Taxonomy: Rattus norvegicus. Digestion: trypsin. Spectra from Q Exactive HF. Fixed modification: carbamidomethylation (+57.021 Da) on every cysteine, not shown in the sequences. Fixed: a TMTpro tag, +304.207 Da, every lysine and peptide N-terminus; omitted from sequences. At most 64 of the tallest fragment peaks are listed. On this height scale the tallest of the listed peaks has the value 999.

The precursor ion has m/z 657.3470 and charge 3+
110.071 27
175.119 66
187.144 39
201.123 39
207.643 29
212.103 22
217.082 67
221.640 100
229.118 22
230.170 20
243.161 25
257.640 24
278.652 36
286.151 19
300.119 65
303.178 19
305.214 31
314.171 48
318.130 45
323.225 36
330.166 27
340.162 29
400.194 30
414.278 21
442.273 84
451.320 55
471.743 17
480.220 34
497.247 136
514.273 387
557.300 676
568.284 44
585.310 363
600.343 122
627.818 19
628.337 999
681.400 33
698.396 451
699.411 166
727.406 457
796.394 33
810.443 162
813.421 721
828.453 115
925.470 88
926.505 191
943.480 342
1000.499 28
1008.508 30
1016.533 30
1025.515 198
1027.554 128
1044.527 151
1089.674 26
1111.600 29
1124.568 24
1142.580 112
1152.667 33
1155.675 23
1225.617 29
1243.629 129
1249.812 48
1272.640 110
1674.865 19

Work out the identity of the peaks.
y1	175.119
y2	303.178
y4	514.273
y4++	257.640
y5	585.310
y6	698.396
y7	813.421
y8	926.505
y9	1027.554
y10	1142.580
y11	1243.629
b1	442.273
b1++	221.640
b2	557.300
b3	628.337
b4	727.406
b5	828.453
b6	943.480
b7	1044.527
b9	1272.640
y2-NH3	286.151
y3-NH3	400.194
y4-NH3	497.247
y5-NH3	568.284
y7-NH3	796.394
y10-H2O	1124.568
y11-H2O	1225.617
b5-H2O	810.443
b6-H2O	925.470
b9-H2O++	627.818
a1	414.278
a3	600.343
a4	699.411
a7	1016.533
int(VT)	201.123
int(PN)	212.103
int(TD)	217.082
int(ID)	229.118
int(TDT-H2O)	300.119
int(TDT)	318.130
int(DTI)	330.166
int(PNQ)	340.162
Imm-H	110.071
cleaved tag	305.214

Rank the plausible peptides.
HDAVTDTIDIAPNQR
Probability correct: 0.99
Alternative assignments: n/a

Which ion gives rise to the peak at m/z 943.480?
At m/z 943.480 the ion is b6, which denotes the first 6 residues (HDAVTD), charge 1+.

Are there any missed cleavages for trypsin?
No site was missed.